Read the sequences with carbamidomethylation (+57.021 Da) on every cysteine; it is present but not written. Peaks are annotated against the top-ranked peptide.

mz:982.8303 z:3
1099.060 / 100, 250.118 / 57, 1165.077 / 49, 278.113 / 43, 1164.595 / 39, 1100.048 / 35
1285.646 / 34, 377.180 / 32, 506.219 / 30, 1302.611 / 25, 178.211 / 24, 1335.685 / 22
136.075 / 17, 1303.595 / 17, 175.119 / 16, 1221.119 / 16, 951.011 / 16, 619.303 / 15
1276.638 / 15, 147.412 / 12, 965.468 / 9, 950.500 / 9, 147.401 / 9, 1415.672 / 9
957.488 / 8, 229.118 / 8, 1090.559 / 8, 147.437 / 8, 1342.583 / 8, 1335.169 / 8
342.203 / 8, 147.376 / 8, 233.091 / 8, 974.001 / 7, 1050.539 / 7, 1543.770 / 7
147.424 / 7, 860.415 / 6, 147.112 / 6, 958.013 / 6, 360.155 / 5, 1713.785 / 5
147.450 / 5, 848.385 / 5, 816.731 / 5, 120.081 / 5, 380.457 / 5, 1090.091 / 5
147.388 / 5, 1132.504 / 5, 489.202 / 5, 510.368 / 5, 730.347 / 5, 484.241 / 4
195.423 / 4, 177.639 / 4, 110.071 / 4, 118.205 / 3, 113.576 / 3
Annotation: 175.119 y1+, 1132.504 y8+, 1302.611 y10+, 1415.672 y11+, 1543.770 y12+, 957.488 y16++, 1050.539 y18++, 1099.060 y19++, 1164.595 y20++, 1221.119 y21++, 1285.646 y22++, 1335.169 y23++, 278.113 b2+, 377.180 b3+, 506.219 b4+, 619.303 b5+, 1090.559 y19-NH3++, 1276.638 y22-H2O++, 360.155 b3-NH3+, 489.202 b4-NH3+, 250.118 a2+, 229.118 VE internal, 342.203 VEI internal, 484.241 PSVAE internal, 110.071 imm(H), 120.081 imm(F), 136.075 imm(Y), 1303.595 y10+ isotope, 1335.685 y23++ isotope
Peptide candidates:
- NYVEIMPSVAEGIKIGIQECQHQFR: fairly high
Elemental formula: C129H204N36O39S2 | Mass error: +5.5 ppm | Matched intensity: 67% | Cleavages seen: 12 of 24 | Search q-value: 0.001

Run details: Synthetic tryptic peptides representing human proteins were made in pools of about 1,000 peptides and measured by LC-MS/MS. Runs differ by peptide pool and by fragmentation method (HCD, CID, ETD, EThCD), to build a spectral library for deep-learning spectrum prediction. Sample details: run type: standard; material: synthetic tryptic peptide pool. Instrument: Orbitrap Fusion ETD, HCD. The sample consists of synthetic peptides.